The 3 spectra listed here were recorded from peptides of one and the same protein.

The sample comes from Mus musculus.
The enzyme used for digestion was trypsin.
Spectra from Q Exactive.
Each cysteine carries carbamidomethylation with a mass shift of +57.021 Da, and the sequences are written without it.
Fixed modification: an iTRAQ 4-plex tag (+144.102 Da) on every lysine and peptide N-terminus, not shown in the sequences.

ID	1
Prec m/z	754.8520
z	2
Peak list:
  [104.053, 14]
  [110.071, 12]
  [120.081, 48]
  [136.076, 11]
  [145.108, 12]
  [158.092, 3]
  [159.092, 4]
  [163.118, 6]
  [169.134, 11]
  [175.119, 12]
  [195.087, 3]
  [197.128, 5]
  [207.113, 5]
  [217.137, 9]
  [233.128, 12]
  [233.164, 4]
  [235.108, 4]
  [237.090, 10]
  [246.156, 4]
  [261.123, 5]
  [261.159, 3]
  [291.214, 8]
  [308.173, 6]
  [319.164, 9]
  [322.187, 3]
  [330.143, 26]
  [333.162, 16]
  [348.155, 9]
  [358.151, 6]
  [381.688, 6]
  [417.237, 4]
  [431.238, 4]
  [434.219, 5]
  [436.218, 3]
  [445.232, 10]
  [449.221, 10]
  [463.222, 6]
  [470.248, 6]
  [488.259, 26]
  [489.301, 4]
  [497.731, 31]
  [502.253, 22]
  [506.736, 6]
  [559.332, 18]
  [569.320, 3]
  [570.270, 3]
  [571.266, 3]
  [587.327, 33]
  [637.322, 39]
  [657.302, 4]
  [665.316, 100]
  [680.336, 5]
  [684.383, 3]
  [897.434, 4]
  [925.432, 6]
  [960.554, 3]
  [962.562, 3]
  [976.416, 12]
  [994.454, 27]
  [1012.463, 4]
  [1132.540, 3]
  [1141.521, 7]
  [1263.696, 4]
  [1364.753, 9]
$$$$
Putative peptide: YHGYPYSFLMS, 0.99
Peak labels: 237.090 (y2), 308.173 (b1), 445.232 (b2), 502.253 (b3), 665.316 (b4), 381.688 (b5++), 925.432 (b6), 463.222 (b6++), 1012.463 (b7), 506.736 (b7++), 994.454 (b7-H2O), 497.731 (b7-H2O++), 1141.521 (b8-H2O), 571.266 (b8-H2O++), 417.237 (a2), 637.322 (a4), 897.434 (a6), 195.087 (int(HG)), 207.113 (int(SF-CO)), 233.128 (int(YP-CO)), 233.164 (int(FL-CO)), 235.108 (int(SF)), 261.123 (int(YP)), 261.159 (int(FL)), 330.143 (int(PYS-H2O)), 348.155 (int(PYS)), 358.151 (int(HGY)), 104.053 (imm. M), 110.071 (imm. H), 120.081 (imm. F), 136.076 (imm. Y), 145.108 (intact tag)

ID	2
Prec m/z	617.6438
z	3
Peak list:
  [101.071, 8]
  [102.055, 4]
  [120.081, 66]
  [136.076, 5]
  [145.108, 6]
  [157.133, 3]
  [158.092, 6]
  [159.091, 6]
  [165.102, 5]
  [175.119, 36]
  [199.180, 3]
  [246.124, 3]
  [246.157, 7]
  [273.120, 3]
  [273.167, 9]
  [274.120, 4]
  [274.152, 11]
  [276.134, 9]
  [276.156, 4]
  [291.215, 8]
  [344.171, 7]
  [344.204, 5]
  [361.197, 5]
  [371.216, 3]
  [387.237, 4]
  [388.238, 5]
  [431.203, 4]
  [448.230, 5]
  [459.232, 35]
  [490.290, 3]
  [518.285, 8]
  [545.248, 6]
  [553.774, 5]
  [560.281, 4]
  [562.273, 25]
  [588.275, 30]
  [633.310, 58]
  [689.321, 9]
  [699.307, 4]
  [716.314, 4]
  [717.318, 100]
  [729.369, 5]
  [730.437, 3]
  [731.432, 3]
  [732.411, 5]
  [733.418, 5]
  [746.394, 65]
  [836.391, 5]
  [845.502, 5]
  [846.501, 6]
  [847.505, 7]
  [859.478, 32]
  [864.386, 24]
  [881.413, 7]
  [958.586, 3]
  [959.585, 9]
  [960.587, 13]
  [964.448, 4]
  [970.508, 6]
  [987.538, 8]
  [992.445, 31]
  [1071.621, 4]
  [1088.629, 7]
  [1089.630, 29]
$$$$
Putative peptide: QADEEFQILANSWR, 0.99
Peak labels: 175.119 (y1), 361.197 (y2), 448.230 (y3), 562.273 (y4), 633.310 (y5), 746.394 (y6), 859.478 (y7), 987.538 (y8), 273.167 (b1), 344.204 (b2), 459.232 (b3), 588.275 (b4), 717.318 (b5), 864.386 (b6), 992.445 (b7), 158.092 (y1-NH3), 344.171 (y2-NH3), 431.203 (y3-NH3), 545.248 (y4-NH3), 729.369 (y6-NH3), 970.508 (y8-NH3), 699.307 (b5-H2O), 560.281 (a4), 689.321 (a5), 836.391 (a6), 964.448 (a7), 246.124 (int(SW-CO)), 273.120 (int(ANS)), 274.120 (int(SW)), 276.134 (int(FQ)), 101.071 (imm. Q), 102.055 (imm. E), 120.081 (imm. F), 159.091 (imm. W), 145.108 (intact tag)

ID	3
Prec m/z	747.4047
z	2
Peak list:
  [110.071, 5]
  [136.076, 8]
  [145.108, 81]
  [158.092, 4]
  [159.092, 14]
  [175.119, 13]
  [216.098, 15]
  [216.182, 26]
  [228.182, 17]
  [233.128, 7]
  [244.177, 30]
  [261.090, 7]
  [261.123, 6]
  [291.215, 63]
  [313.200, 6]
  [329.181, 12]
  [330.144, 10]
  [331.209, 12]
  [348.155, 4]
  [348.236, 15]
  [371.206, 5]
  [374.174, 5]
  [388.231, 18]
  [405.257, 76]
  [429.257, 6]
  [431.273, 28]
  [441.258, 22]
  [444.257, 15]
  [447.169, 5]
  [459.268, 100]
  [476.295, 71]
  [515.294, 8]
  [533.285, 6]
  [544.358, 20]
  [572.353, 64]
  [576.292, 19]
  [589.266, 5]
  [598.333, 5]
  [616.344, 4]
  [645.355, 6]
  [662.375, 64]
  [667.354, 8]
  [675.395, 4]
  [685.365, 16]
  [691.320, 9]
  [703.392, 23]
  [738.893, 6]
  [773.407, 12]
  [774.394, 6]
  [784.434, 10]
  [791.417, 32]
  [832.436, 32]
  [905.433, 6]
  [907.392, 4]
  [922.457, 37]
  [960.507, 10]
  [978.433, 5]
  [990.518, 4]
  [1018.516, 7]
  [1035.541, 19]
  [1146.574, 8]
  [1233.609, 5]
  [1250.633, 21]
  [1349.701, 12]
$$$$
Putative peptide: VSQLMEWANK, 0.99
Peak labels: 291.215 (y1), 405.257 (y2), 476.295 (y3), 662.375 (y4), 791.417 (y5), 922.457 (y6), 1035.541 (y7), 1250.633 (y9), 244.177 (b1), 331.209 (b2), 459.268 (b3), 572.353 (b4), 703.392 (b5), 832.436 (b6), 1018.516 (b7), 388.231 (y2-NH3), 773.407 (y5-H2O), 774.394 (y5-NH3), 905.433 (y6-NH3), 1146.574 (y8-NH3), 1233.609 (y9-NH3), 313.200 (b2-H2O), 441.258 (b3-H2O), 216.182 (a1), 431.273 (a3), 544.358 (a4), 675.395 (a5), 990.518 (a7), 738.893 (p-NH3++), 216.098 (int(SQ)), 261.090 (int(ME)), 329.181 (int(SQL)), 374.174 (int(LME)), 447.169 (int(MEW)), 159.092 (imm. W), 145.108 (intact tag)

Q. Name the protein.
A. Dolichyl-diphosphooligosaccharide--protein glycosyltransferase subunit MAGT1 (Magt1, Q9CQY5).

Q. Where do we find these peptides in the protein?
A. VSQLMEWANK (41-50), QADEEFQILANSWR (92-105), YHGYPYSFLMS (325-335).

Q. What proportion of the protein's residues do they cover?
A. Sequence coverage: 35/335 residues, 10%.